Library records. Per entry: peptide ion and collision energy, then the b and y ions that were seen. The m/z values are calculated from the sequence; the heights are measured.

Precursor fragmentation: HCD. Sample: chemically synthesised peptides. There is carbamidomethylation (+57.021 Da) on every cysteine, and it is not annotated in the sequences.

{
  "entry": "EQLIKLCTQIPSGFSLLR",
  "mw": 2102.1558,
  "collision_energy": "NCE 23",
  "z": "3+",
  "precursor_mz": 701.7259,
  "peaks": {"258.108": [7, "b2"],"371.193": [5, "b3"],"438.751": [100, "y8^2+"],"484.277": [6, "b4"],"488.319": [2, "y4"],"493.771": [2, "b8^2+"],"495.293": [8, "y9^2+"],"557.800": [27, "b9^2+"],"614.342": [16, "b10^2+"],"635.388": [2, "y5"],"692.409": [4, "y6"],"779.441": [5, "y7"],"810.451": [3, "y14^2+"],"866.993": [4, "y15^2+"],"876.494": [96, "y8"],"923.535": [7, "y16^2+"],"986.534": [2, "b8"],"989.578": [4, "y9"],"1114.593": [7, "b9"],"1227.677": [9, "b10"]}
}

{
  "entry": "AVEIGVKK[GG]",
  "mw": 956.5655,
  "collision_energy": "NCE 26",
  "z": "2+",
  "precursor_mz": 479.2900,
  "peaks": {"171.113": [77, "b2"],"261.156": [8, "y1"],"273.174": [2, "y4^2+"],"300.155": [58, "b3"],"329.716": [2, "y5^2+"],"389.251": [23, "y2"],"394.237": [7, "y6^2+"],"413.239": [5, "b4"],"443.771": [6, "y7^2+"],"470.261": [4, "b5"],"488.319": [14, "y3"],"545.341": [100, "y4"],"569.329": [2, "b6"],"658.425": [68, "y5"],"787.467": [99, "y6"],"886.536": [1, "y7"]}
}

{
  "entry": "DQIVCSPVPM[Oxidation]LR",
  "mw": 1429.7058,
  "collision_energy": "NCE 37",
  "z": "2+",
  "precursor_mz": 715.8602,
  "peaks": {"175.119": [11, "y1"],"244.093": [100, "b2"],"288.203": [2, "y2"],"357.177": [26, "b3"],"456.245": [3, "b4"],"532.291": [11, "y4"],"728.412": [12, "y6"],"815.444": [7, "y7"],"975.475": [12, "y8"],"1074.543": [5, "y9"]}
}

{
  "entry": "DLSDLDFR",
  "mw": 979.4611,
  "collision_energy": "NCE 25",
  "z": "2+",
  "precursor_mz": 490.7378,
  "peaks": {"175.119": [2, "y1"],"229.118": [35, "b2"],"316.150": [6, "b3"],"322.187": [23, "y2"],"376.682": [2, "y6^2+"],"431.177": [4, "b4"],"433.224": [1, "y7^2+"],"437.214": [10, "y3"],"550.298": [14, "y4"],"665.325": [19, "y5"],"752.357": [100, "y6"]}
}

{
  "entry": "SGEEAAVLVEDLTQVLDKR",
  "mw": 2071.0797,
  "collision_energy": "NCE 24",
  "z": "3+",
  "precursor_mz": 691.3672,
  "peaks": {"145.061": [21, "b2"],"175.119": [2, "y1"],"274.103": [33, "b3"],"303.214": [19, "y2"],"403.146": [18, "b4"],"418.241": [2, "y3"],"474.183": [15, "b5"],"531.325": [2, "y4"],"544.309": [2, "y9^2+"],"545.220": [14, "b6"],"608.830": [8, "y10^2+"],"630.393": [2, "y5"],"644.289": [9, "b7"],"658.364": [28, "y11^2+"],"714.906": [66, "y12^2+"],"757.373": [4, "b8"],"758.452": [2, "y6"],"764.441": [67, "y13^2+"],"799.959": [100, "y14^2+"],"835.478": [92, "y15^2+"],"856.441": [1, "b9"],"859.500": [3, "y7"],"899.999": [73, "y16^2+"],"964.520": [14, "y17^2+"],"972.584": [1, "y8"],"993.031": [8, "y18^2+"],"1087.611": [1, "y9"],"1216.653": [3, "y10"],"1315.722": [1, "y11"]}
}

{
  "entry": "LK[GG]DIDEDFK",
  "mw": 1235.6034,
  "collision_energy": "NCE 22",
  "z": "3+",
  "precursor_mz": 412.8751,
  "peaks": {"147.113": [10, "y1"],"178.618": [5, "b2^2+"],"236.132": [5, "b3^2+"],"294.181": [37, "y2"],"327.142": [7, "y5^2+"],"350.187": [14, "b5^2+"],"356.229": [7, "b2"],"383.685": [4, "y6^2+"],"409.208": [24, "y3"],"441.198": [3, "y7^2+"],"471.256": [35, "b3"],"538.251": [40, "y4"],"562.267": [17, "y8^2+"],"584.340": [15, "b4"],"653.278": [100, "y5"],"699.367": [11, "b5"],"766.362": [7, "y6"],"881.389": [15, "y7"]}
}

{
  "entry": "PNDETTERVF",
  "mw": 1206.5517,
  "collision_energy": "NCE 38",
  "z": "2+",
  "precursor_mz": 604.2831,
  "peaks": {"166.086": [11, "y1"],"212.103": [73, "b2"],"265.155": [4, "y2"],"327.130": [57, "b3"],"421.256": [37, "y3"],"456.173": [11, "b4"],"472.209": [17, "b8^2+"],"521.744": [2, "b9^2+"],"550.298": [23, "y4"],"557.220": [2, "b5"],"651.346": [52, "y5"],"752.394": [88, "y6"],"881.436": [60, "y7"],"943.412": [3, "b8"],"996.463": [73, "y8"],"1110.506": [100, "y9"]}
}

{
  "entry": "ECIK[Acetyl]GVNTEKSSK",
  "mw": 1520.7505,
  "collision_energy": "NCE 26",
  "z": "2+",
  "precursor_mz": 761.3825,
  "peaks": {"147.113": [6, "y1"],"234.145": [9, "y2"],"290.081": [30, "b2"],"321.177": [18, "y3"],"403.165": [13, "b3"],"449.272": [13, "y4"],"560.304": [17, "y10^2+"],"573.270": [11, "b4"],"578.314": [3, "y5"],"616.846": [28, "y11^2+"],"630.292": [3, "b5"],"679.362": [7, "y6"],"696.861": [21, "y12^2+"],"729.360": [27, "b6"],"793.405": [32, "y7"],"892.473": [13, "y8"],"949.495": [100, "y9"],"1119.600": [55, "y10"],"1232.684": [22, "y11"],"1375.652": [2, "b12"]}
}

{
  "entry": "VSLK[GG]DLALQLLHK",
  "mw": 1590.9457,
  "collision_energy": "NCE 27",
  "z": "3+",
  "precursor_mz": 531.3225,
  "peaks": {"147.113": [9, "y1"],"187.108": [24, "b2"],"284.172": [17, "y2"],"319.703": [6, "y5^2+"],"376.245": [21, "y6^2+"],"385.724": [3, "b6^2+"],"397.256": [14, "y3"],"411.763": [10, "y7^2+"],"421.243": [9, "b7^2+"],"468.305": [8, "y8^2+"],"477.785": [5, "b8^2+"],"510.340": [27, "y4"],"525.819": [9, "y9^2+"],"541.814": [5, "b9^2+"],"598.356": [3, "b10^2+"],"638.398": [44, "y5"],"646.888": [37, "y10^2+"],"657.357": [8, "b5"],"703.430": [69, "y11^2+"],"723.427": [7, "b12^2+"],"746.946": [100, "y12^2+"],"751.482": [33, "y6"],"770.441": [10, "b6"],"822.520": [15, "y7"],"841.478": [29, "b7"],"935.604": [4, "y8"],"954.562": [6, "b8"],"1050.631": [7, "y9"],"1082.620": [2, "b9"],"1308.789": [1, "b11"]}
}

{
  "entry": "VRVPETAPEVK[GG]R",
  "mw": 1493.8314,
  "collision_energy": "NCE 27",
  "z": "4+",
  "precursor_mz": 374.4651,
  "peaks": {"175.119": [7, "y1"],"178.126": [1, "b3^2+"],"226.653": [3, "b4^2+"],"248.145": [5, "y5^3+"],"256.177": [14, "b2"],"291.174": [3, "b5^2+"],"341.698": [5, "b6^2+"],"355.245": [42, "b3"],"371.714": [100, "y5^2+"],"377.216": [3, "b7^2+"],"407.233": [4, "y6^2+"],"417.257": [13, "y2"],"516.325": [30, "y3"],"581.341": [24, "b5"],"645.368": [34, "y4"],"682.388": [19, "b6"],"742.421": [18, "y5"],"753.425": [9, "b7"]}
}

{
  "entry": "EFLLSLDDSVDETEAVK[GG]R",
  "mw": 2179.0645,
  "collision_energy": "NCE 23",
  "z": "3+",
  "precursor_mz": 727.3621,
  "peaks": {"175.119": [4, "y1"],"277.118": [18, "b2"],"294.185": [1, "y4^2+"],"390.202": [16, "b3"],"417.257": [7, "y2"],"503.286": [4, "b4"],"516.325": [5, "y3"],"531.265": [3, "y8^2+"],"587.362": [8, "y4"],"590.318": [3, "b5"],"624.315": [3, "y10^2+"],"681.828": [3, "y11^2+"],"703.403": [2, "b6"],"716.405": [6, "y5"],"739.342": [21, "y12^2+"],"795.884": [31, "y13^2+"],"817.453": [5, "y6"],"839.400": [100, "y14^2+"],"895.942": [43, "y15^2+"],"946.495": [3, "y7"],"952.484": [22, "y16^2+"],"1061.522": [7, "y8"],"1160.591": [2, "y9"]}
}

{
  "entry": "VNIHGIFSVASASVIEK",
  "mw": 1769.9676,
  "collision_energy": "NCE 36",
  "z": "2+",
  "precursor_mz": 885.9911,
  "peaks": {"147.113": [46, "y1"],"214.119": [100, "b2"],"276.155": [50, "y2"],"327.203": [9, "b3"],"389.239": [47, "y3"],"434.737": [6, "b8^2+"],"464.262": [32, "b4"],"484.272": [8, "b9^2+"],"488.308": [18, "y4"],"519.790": [9, "b10^2+"],"521.283": [73, "b5"],"563.306": [9, "b11^2+"],"575.340": [24, "y5"],"634.367": [59, "b6"],"646.377": [16, "y6"],"654.364": [6, "y13^2+"],"722.893": [16, "y14^2+"],"733.409": [20, "y7"],"781.436": [29, "b7"],"804.446": [23, "y8"],"868.468": [27, "b8"],"903.515": [10, "y9"],"967.536": [23, "b9"],"990.547": [12, "y10"],"1038.573": [37, "b10"],"1125.605": [6, "b11"],"1137.615": [23, "y11"],"1196.642": [6, "b12"],"1250.699": [7, "y12"],"1283.674": [14, "b13"],"1307.721": [28, "y13"],"1444.779": [8, "y14"]}
}

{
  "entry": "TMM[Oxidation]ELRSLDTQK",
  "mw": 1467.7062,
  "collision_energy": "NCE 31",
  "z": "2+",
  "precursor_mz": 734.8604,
  "peaks": {"147.113": [75, "y1"],"233.095": [28, "b2"],"275.171": [22, "y2"],"376.219": [100, "y3"],"380.131": [6, "b3"],"480.777": [6, "y8^2+"],"491.246": [19, "y4"],"509.173": [6, "b4"],"547.254": [25, "b9^2+"],"597.778": [12, "b10^2+"],"618.816": [25, "y10^2+"],"684.336": [16, "y11^2+"],"691.362": [19, "y6"],"778.359": [16, "b6"],"847.463": [16, "y7"],"865.391": [6, "b7"],"960.547": [16, "y8"],"978.475": [19, "b8"],"1089.590": [12, "y9"],"1093.502": [78, "b9"],"1194.549": [28, "b10"],"1322.608": [28, "b11"]}
}

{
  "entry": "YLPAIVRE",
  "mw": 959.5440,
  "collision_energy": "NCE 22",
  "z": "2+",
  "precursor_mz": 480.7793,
  "peaks": {"277.155": [14, "b2"],"342.706": [100, "y6^2+"],"403.230": [1, "y3"],"516.314": [2, "y4"],"587.351": [2, "y5"],"684.404": [40, "y6"]}
}